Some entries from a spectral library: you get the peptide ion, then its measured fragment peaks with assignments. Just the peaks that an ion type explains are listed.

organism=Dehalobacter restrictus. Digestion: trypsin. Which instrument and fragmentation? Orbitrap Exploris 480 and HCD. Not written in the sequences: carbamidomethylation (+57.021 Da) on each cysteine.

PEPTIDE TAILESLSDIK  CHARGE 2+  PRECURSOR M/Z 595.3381
129.102 | 82 = y1-H2O; 130.086 | 57 = y1-NH3; 145.097 | 738 = a2; 147.113 | 135 = y1; 157.133 | 61 = int AI-CO; 173.092 | 1000 = b2; 173.129 | 25 = int SL-CO; 185.128 | 34 = int AI
199.181 | 294 = int IL-CO; 201.123 | 72 = int SL; 215.139 | 44 = int LE-CO; 227.176 | 148 = int IL; 242.187 | 26 = y2-H2O; 243.134 | 84 = int LE; 258.182 | 11 = a3; 260.197 | 301 = y2
268.166 | 46 = b3-H2O; 286.176 | 414 = b3; 288.156 | 16 = int SLS; 298.140 | 16 = int LSD-H2O; 312.156 | 92 = int LES-H2O; 316.150 | 51 = int LSD; 330.166 | 73 = int LES; 356.218 | 31 = int ILE
371.264 | 21 = a4; 375.224 | 116 = y3; 399.260 | 38 = b4; 403.182 | 106 = int SLSD; 417.199 | 13 = int ESLS; 429.234 | 25 = int LSDI; 443.249 | 40 = int ILES; 444.246 | 38 = y4-H2O
462.256 | 242 = y4; 575.340 | 109 = y5; 644.359 | 20 = y6-H2O; 662.371 | 484 = y6; 773.403 | 149 = y7-H2O; 791.414 | 800 = y7; 886.486 | 43 = y8-H2O; 904.498 | 993 = y8
999.572 | 28 = y9-H2O; 1017.582 | 338 = y9; 1088.620 | 25 = y10
How sure: almost certain

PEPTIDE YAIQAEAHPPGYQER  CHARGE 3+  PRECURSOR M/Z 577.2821
110.071 | 468 = Imm-H; 136.076 | 703 = Imm-Y; 157.133 | 51 = int AI-CO; 158.092 | 19 = y1-NH3; 175.119 | 86 = y1; 181.108 | 31 = int AH-CO; 185.128 | 23 = int AI; 200.103 | 23 = int QA
201.087 | 19 = int AE; 207.113 | 332 = a2; 209.103 | 31 = int AH; 235.108 | 265 = b2; 242.150 | 65 = int IQ; 313.188 | 41 = int AIQ; 329.146 | 25 = int QAE; 338.146 | 30 = int EAH
348.192 | 21 = b3; 375.182 | 38 = y6^2+; 400.180 | 22 = int QAEA; 409.183 | 63 = int AEAH; 423.709 | 199 = y7^2+; 483.233 | 24 = y8-H2O^2+; 527.758 | 18 = y9^2+; 592.278 | 24 = y10^2+
627.797 | 122 = y11^2+; 652.304 | 50 = y5; 672.299 | 32 = int PPGYQE; 682.820 | 68 = y12-H2O^2+; 683.315 | 164 = y12-NH3^2+; 691.826 | 82 = y12^2+; 748.368 | 83 = y13^2+; 749.358 | 224 = y6
783.887 | 62 = y14^2+; 828.398 | 33 = y7-H2O; 829.386 | 59 = y7-NH3; 846.410 | 1000 = y7; 983.469 | 91 = y8; 1054.505 | 48 = y9; 1183.547 | 28 = y10; 1254.584 | 35 = y11
How sure: almost certain

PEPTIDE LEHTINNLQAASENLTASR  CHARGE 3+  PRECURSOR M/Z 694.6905
110.071 | 137 = Imm-H; 115.087 | 38 = int AA-CO; 143.081 | 37 = int AA; 159.076 | 33 = int AS; 172.108 | 35 = int QA-CO; 175.119 | 114 = y1; 189.087 | 39 = int SE-CO; 199.071 | 34 = int SE-H2O
200.103 | 62 = int QA; 200.140 | 65 = int IN-CO; 215.139 | 45 = a2; 217.082 | 56 = int SE; 228.135 | 52 = int IN; 229.094 | 57 = int NN; 239.115 | 40 = int HT; 242.150 | 94 = int LQ
244.093 | 31 = int EN; 245.124 | 37 = y2-NH3; 262.151 | 85 = y2; 331.126 | 56 = int SEN; 333.189 | 169 = y3; 342.177 | 31 = int INN; 380.193 | 133 = b3; 402.704 | 33 = b7-H2O^2+
403.195 | 177 = b7-NH3^2+; 411.709 | 194 = b7^2+; 417.210 | 30 = y4-NH3; 434.236 | 438 = y4; 459.246 | 39 = b8-H2O^2+; 459.738 | 92 = b8-NH3^2+; 463.230 | 87 = b4-H2O; 466.239 | 32 = int HTIN
468.251 | 209 = b8^2+; 481.240 | 156 = b4; 523.767 | 96 = b9-NH3^2+; 532.280 | 86 = b9^2+; 547.320 | 200 = y5; 559.288 | 62 = b10-NH3^2+; 565.284 | 80 = y11-H2O^2+; 567.798 | 101 = b10^2+
576.314 | 94 = b5-H2O; 594.325 | 116 = b5; 644.334 | 61 = y6-NH3; 661.362 | 530 = y6; 690.359 | 30 = b6-H2O; 708.367 | 187 = b6; 772.402 | 38 = y7-H2O; 773.383 | 46 = y7-NH3
790.405 | 328 = y7; 794.416 | 60 = a7; 804.400 | 121 = b7-H2O; 805.386 | 184 = b7-NH3; 822.410 | 845 = b7; 859.426 | 53 = y8-H2O; 860.413 | 73 = y8-NH3; 877.437 | 949 = y8
907.503 | 53 = a8; 917.484 | 56 = b8-H2O; 918.473 | 66 = b8-NH3; 930.467 | 88 = y9-H2O; 931.450 | 68 = y9-NH3; 935.494 | 376 = b8; 948.474 | 742 = y9; 1001.503 | 86 = y10-H2O
1002.493 | 80 = y10-NH3; 1019.511 | 1000 = y10; 1046.529 | 37 = b9-NH3; 1063.554 | 99 = b9; 1129.557 | 45 = y11-H2O; 1130.544 | 173 = y11-NH3; 1134.593 | 65 = b10; 1147.570 | 401 = y11
1205.617 | 29 = b11
How sure: almost certain

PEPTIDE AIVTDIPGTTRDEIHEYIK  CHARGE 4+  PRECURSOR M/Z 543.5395
110.071 | 217 = Imm-H; 129.102 | 277 = y1-H2O; 130.086 | 106 = y1-NH3; 136.076 | 369 = Imm-Y; 147.113 | 211 = y1; 157.133 | 961 = a2; 185.128 | 425 = b2; 260.197 | 86 = y2
284.197 | 60 = b3; 298.140 | 153 = int VTD-H2O; 316.150 | 189 = int VTD; 423.261 | 101 = y3; 520.268 | 267 = y13^3+; 552.304 | 75 = y4; 628.305 | 164 = int PGTTRD; 689.362 | 47 = y5
731.369 | 121 = y12^2+; 770.890 | 41 = y13-H2O^2+; 771.388 | 72 = y13-NH3^2+; 779.896 | 1000 = y13^2+; 836.439 | 146 = y14^2+; 893.951 | 121 = y15^2+; 944.476 | 108 = y16^2+
How sure: almost certain